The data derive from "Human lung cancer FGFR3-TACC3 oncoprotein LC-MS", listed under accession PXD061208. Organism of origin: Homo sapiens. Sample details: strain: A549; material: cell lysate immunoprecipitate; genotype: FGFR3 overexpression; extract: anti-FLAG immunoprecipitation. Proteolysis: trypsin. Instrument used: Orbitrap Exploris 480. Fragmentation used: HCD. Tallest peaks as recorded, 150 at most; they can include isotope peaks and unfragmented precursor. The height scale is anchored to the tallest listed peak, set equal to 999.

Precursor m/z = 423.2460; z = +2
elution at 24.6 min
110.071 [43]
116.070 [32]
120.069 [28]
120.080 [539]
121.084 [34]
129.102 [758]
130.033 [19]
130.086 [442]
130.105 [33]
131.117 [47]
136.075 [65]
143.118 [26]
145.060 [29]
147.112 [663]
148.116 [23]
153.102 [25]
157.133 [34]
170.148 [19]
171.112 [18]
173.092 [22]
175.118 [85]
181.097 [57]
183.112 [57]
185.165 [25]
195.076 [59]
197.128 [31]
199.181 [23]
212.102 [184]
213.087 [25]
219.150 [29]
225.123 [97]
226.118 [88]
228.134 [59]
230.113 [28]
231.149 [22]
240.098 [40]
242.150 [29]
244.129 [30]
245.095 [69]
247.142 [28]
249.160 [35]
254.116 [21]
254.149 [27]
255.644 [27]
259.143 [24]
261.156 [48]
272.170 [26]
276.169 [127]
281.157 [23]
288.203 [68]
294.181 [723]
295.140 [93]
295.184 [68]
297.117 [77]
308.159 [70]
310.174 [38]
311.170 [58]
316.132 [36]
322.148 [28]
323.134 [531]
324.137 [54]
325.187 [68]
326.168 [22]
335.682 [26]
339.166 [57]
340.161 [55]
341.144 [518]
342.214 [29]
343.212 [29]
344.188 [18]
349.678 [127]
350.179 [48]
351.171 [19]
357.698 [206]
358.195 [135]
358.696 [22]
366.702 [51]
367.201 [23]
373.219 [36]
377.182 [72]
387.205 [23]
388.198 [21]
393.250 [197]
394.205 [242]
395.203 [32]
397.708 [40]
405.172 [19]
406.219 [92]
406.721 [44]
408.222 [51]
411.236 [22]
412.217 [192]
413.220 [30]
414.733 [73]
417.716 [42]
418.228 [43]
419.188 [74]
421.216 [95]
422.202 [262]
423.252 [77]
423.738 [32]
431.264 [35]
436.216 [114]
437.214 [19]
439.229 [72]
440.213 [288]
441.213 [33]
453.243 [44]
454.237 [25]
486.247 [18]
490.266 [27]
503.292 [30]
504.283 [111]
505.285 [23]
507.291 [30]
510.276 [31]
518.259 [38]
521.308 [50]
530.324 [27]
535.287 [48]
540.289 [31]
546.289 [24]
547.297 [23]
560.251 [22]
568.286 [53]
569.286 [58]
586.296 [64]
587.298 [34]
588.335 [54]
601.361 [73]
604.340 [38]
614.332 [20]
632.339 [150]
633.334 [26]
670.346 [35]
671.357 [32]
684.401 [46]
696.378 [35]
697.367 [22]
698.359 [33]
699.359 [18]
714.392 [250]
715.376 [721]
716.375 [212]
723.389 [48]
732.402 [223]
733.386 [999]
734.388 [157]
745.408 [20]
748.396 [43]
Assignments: y1+ 147.112 | y2+ 294.181 | y3+ 393.250 | y4+ 521.308 | y4++ 261.156 | y5+ 604.340 | y6+ 732.402 | y6++ 366.702 | b2+ 242.150 | b3+ 325.187 | b4+ 453.243 | y1-H2O+ 129.102 | y1-NH3+ 130.086 | y2-H2O+ 276.169 | y4-H2O+ 503.292 | y4-NH3+ 504.283 | y6-H2O+ 714.392 | y6-NH3+ 715.376 | y6-H2O++ 357.698 | y6-NH3++ 358.195 | b2-NH3+ 225.123 | b3-NH3+ 308.159 | b4-NH3+ 436.216 | b5-NH3+ 535.287 | p-NH3++ 414.733 | int. QT[Dehydrated] 212.102 | int. VF-CO 219.150 | int. QV 228.134 | int. VF 247.142 | int. T[Dehydrated]QV 311.170 | int. QT[Dehydrated]Q-H2O 322.148 | int. QT[Dehydrated]Q 340.161 | int. QT[Dehydrated]QV 439.229 | imm(F) 120.080 | imm(F) M+1 121.084 | y1-H2O+ M+1 130.105 | y1+ M+1 148.116 | y2+ M+1 295.184 | y6-NH3++ M+1 358.696 | y6++ M+1 367.201 | y4-NH3+ M+1 505.285 | y6-NH3+ M+1 716.375
Best hit: LQT[Dehydrated]QVFK (highly likely, 90%)
Modifications: dehydration on T3
Calculated mass: 844.4807 Da
Intensity explained: 48%
Cleavages seen: 6 of 6
From protein: Small ribosomal subunit protein uS4 (RPS9, P46781)
Species: Homo sapiens
Neutral mass: 844.477 Da
Order not fixed by the main ion series: none